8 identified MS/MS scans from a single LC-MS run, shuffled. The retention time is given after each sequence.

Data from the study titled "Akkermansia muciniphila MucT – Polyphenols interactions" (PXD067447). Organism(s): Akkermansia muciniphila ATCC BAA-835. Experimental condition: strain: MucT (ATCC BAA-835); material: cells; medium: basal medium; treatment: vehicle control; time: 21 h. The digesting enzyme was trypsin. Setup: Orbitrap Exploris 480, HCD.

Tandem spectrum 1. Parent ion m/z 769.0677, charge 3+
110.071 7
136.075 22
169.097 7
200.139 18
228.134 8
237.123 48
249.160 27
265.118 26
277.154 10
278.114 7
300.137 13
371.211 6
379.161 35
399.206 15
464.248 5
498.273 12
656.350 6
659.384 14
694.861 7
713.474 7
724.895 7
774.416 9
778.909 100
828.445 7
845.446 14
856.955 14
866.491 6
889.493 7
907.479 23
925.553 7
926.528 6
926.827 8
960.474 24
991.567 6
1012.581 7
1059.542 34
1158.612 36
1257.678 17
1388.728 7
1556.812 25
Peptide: TYNITGVPAMVVVDADGKELGR (99%)
Annotation: 136.075: immonium Y; 169.097: PA internal; 200.139: NI-CO internal; 228.134: NI internal; 237.123: a2; 265.118: b2; 278.114: YN internal; 300.137: PAM internal; 379.161: b3; 399.206: VPAM internal; 498.273: PAMVV internal; 659.384: y6; 694.861: y13^2+; 774.416: y7; 778.909: y15^2+; 828.445: y16^2+; 845.446: y8; 856.955: y17^2+; 907.479: y18^2+; 960.474: y9; 1059.542: y10; 1158.612: y11; 1257.678: y12; 1388.728: y13; 1556.812: y15
Elution time: 36.1 minutes

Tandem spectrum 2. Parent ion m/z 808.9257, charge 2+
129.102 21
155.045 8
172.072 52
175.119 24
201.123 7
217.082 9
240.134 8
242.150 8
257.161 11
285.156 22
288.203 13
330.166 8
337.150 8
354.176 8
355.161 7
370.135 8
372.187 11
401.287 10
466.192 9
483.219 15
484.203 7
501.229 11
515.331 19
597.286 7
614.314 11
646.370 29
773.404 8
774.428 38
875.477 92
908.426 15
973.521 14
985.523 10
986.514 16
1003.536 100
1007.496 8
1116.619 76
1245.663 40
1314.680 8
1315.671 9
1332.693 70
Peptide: GNISELQTQMNLIR (99%)
Annotation: 155.045: b2-NH3; 172.072: b2; 175.119: y1; 201.123: IS internal; 217.082: SE internal; 242.150: LQ internal; 257.161: a3; 285.156: b3; 288.203: y2; 330.166: ISE internal; 354.176: b4-H2O; 355.161: b4-NH3; 372.187: b4; 401.287: y3; 483.219: b5-H2O; 484.203: b5-NH3; 501.229: b5; 515.331: y4; 597.286: b6-NH3; 614.314: b6; 646.370: y5; 774.428: y6; 875.477: y7; 985.523: y8-H2O; 986.514: y8-NH3; 1003.536: y8; 1116.619: y9; 1245.663: y10; 1314.680: y11-H2O; 1315.671: y11-NH3; 1332.693: y11
Elution time: 32.6 minutes

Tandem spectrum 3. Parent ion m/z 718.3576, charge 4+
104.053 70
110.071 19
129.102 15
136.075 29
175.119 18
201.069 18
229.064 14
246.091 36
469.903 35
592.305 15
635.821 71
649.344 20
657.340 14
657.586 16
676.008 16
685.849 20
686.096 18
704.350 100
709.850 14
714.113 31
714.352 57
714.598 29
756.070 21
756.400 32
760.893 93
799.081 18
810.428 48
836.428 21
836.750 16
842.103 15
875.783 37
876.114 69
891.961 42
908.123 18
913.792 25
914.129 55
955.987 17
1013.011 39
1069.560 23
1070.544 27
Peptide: MNTEEKLNQYVLHSYGRYPMAAVR (99%)
Annotation: 104.053: immonium M; 110.071: immonium H; 136.075: immonium Y; 175.119: y1; 229.064: b2-NH3; 246.091: b2; 469.903: y12^3+; 592.305: y10^2+; 635.821: y11^2+; 704.350: y12^2+; 756.070: y19^3+; 756.400: y19^3+ 13C; 760.893: y13^2+; 799.081: y20^3+; 810.428: y14^2+; 842.103: y21^3+; 875.783: y22^3+; 876.114: y22^3+ 13C; 891.961: y15^2+; 913.792: y23^3+; 914.129: y23^3+ 13C; 955.987: y16^2+; 1013.011: y17^2+; 1069.560: y18^2+
Elution time: 30.0 minutes

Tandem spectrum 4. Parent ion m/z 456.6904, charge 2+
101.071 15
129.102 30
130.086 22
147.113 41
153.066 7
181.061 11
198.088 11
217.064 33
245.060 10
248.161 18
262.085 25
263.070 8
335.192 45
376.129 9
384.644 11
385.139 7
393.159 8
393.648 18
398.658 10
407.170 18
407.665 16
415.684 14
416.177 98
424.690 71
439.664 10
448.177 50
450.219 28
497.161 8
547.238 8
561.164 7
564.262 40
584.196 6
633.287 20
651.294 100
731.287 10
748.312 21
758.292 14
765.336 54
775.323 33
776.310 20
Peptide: M[Oxidation]NSNDSTK (99%)
Annotation: 129.102: y1-H2O; 130.086: y1-NH3; 147.113: y1; 198.088: b2-CH4SO; 245.060: b2-NH3; 248.161: y2; 262.085: b2; 335.192: y3; 424.690: parent-CH4SO^2+; 448.177: parent-NH3^2+; 450.219: y4; 547.238: y5-NH3; 561.164: b5-NH3; 564.262: y5; 633.287: y6-H2O; 651.294: y6; 748.312: y7-NH3; 765.336: y7
Elution time: 5.0 minutes

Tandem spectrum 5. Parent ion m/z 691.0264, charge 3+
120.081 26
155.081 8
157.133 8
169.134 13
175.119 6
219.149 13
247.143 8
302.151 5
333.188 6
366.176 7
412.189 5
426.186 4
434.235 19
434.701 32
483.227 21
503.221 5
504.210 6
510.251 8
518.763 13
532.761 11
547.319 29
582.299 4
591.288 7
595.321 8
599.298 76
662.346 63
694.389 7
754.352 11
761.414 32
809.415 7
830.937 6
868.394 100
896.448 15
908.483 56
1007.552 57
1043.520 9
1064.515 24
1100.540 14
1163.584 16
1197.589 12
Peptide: DIHPQYNPVVFVDITTGR (99%)
Annotation: 120.081: immonium F; 175.119: y1; 219.149: VF-CO internal; 247.143: VF internal; 333.188: y3; 366.176: b3; 426.186: b7-NH3^2+; 434.235: y4; 434.701: b7^2+; 483.227: b8^2+; 532.761: b9^2+; 547.319: y5; 582.299: b10^2+; 591.288: b5; 662.346: y6; 754.352: b6; 761.414: y7; 868.394: b7; 908.483: y8; 1007.552: y9; 1064.515: b9; 1163.584: b10
Elution time: 38.8 minutes

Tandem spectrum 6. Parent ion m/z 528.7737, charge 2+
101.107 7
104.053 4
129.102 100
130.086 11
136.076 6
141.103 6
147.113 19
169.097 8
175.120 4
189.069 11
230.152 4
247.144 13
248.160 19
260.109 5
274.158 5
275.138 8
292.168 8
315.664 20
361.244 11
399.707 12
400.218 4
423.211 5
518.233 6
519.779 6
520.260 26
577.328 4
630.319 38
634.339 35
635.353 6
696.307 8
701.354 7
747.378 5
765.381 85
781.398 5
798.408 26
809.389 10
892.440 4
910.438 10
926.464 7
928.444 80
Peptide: KYMGSELTK (99%)
Annotation: 101.107: a1; 104.053: immonium M; 129.102: y1-H2O; 130.086: y1-NH3; 136.076: immonium Y; 147.113: y1; 230.152: y2-H2O; 248.160: y2; 274.158: b2-H2O; 275.138: b2-NH3; 292.168: b2; 361.244: y3; 423.211: b3; 520.260: parent-NH3^2+; 577.328: y5; 634.339: y6; 696.307: b6; 747.378: y7-H2O; 765.381: y7; 781.398: a7; 809.389: b7; 892.440: b8-H2O; 910.438: b8; 928.444: y8
Likely interfering peptide: MGAPAPGEATR (2+), giving 175.120: y1; 189.069: b2; 260.109: b3; 630.319: y6; 701.354: y7; 798.408: y8; 926.464: y10
Elution time: 10.7 minutes

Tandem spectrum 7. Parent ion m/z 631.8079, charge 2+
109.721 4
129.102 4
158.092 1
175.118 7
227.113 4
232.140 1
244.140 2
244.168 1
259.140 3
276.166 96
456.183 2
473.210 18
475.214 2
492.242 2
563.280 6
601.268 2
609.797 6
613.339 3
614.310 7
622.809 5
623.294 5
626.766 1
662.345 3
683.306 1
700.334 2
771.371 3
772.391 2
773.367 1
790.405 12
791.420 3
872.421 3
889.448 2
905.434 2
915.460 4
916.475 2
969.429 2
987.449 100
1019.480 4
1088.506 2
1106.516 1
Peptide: SRNDQVATDTR (99%)
Annotation: 158.092: y1-NH3; 175.118: y1; 227.113: b2-NH3; 244.140: b2; 259.140: y2-NH3; 276.166: y2; 456.183: b4-NH3; 473.210: b4; 475.214: y4-NH3; 492.242: y4; 563.280: y5; 601.268: b5; 622.809: parent-H2O^2+; 623.294: parent-NH3^2+; 662.345: y6; 683.306: b6-NH3; 700.334: b6; 771.371: b7; 772.391: y7-H2O; 790.405: y7; 872.421: b8; 905.434: y8; 969.429: b9-H2O; 987.449: b9; 1019.480: y9; 1088.506: b10
Elution time: 7.4 minutes

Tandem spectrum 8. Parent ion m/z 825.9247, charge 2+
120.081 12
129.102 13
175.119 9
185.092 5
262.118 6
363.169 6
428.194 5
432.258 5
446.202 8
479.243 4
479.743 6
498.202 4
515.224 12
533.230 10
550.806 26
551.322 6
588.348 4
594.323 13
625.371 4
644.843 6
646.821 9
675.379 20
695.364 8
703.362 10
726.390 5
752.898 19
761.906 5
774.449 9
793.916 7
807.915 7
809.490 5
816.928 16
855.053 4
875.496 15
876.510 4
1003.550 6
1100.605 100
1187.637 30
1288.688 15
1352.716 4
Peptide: GGFTTSPQTVSGVKER (99%)
Annotation: 120.081: immonium F; 175.119: y1; 185.092: SP internal; 262.118: b3; 363.169: b4; 432.258: y3; 446.202: b5-H2O; 533.230: b6-H2O; 550.806: y10^2+; 588.348: y5; 594.323: y11^2+; 644.843: y12^2+; 675.379: y6; 695.364: y13^2+; 774.449: y7; 816.928: parent-H2O^2+; 875.496: y8; 1003.550: y9; 1100.605: y10; 1187.637: y11; 1288.688: y12
Elution time: 15.7 minutes